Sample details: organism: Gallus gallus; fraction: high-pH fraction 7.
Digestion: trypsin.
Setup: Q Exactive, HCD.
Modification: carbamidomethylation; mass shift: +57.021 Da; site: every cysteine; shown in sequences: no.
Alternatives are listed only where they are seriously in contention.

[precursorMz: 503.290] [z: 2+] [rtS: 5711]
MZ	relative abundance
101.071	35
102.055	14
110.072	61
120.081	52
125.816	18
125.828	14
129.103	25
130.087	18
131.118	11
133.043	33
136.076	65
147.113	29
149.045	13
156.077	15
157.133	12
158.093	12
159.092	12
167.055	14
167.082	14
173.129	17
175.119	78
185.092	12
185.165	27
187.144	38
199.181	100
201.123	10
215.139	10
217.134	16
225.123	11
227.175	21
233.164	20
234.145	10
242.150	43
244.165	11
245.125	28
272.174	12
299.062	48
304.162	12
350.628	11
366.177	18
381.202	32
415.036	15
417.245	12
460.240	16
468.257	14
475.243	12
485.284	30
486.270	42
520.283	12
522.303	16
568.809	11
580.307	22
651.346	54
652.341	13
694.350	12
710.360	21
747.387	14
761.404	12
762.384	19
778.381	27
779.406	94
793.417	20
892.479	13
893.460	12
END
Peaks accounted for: 175.119 [y1 +R] | 304.162 [y2 +E] | 417.245 [y3 +L] | 580.307 [y4 +Y] | 651.346 [y5 +A] | 779.406 [y6 +Q] | 227.175 [b2 +LL] | 158.093 [y1-NH3] | 762.384 [y6-NH3] | 381.202 [y6-H2O++] | 199.181 [a2] | 101.071 [immonium Q] | 102.055 [immonium E] | 136.076 [immonium Y]
Peptide call: LLQAYLER, high, 99%
Mods: none | Molecular formula: C46H76N12O13 | Calculated mass: 1004.5655 Da | Explained intensity: 36% | Backbone bonds with an ion: 6 of 7 | Protein's organism: Gallus gallus | Order not fixed by the main ion series: none